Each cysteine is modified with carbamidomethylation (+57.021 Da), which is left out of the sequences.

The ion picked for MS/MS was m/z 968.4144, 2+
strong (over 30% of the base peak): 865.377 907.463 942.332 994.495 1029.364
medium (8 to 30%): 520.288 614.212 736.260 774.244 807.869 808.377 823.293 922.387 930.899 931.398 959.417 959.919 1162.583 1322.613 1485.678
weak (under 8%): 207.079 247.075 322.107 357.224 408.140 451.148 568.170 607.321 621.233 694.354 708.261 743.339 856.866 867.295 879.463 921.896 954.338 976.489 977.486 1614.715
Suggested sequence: RTVYSSNVSPACYEDMG (high)
Precursor error: +0.2 ppm | Backbone bonds with an ion: 12 of 16 | Precursor neutral mass: 1934.814 Da | Order taken from the database: R1-V3, N7-V8, P10-A11
Peak assignments: y2 +MG (207.079); y3 +D (322.107); y4 +E (451.148); y5 +Y (614.212); y6 +C (774.244); y8 +PA (942.332); y9 +S (1029.364); b3 +RTV (357.224); b4 +Y (520.288); b5 +S (607.321); b6 +S (694.354); b8 +NV (907.463); b9 +S (994.495); b11 +PA (1162.583); b12 +C (1322.613); b13 +Y (1485.678); b13^2 (743.339); b14 +E (1614.715); b14^2 (807.869); b15^2 +D (865.377); b16^2 +M (930.899); b9-H2O (976.489); b15-NH3^2 (856.866); b16-H2O^2 (921.896); b16-NH3^2 (922.387); a8 (879.463); int. DM (247.075); int. YED (408.140); int. CYED (568.170); int. PACYE (621.233); int. PACYED (736.260); b14^2 13C (808.377); b16^2 13C (931.398); b9-H2O 13C (977.486)

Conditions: Sample conditions: run type: standard. Fragmentation = HCD. No biological sample was used; the peptides were synthesised.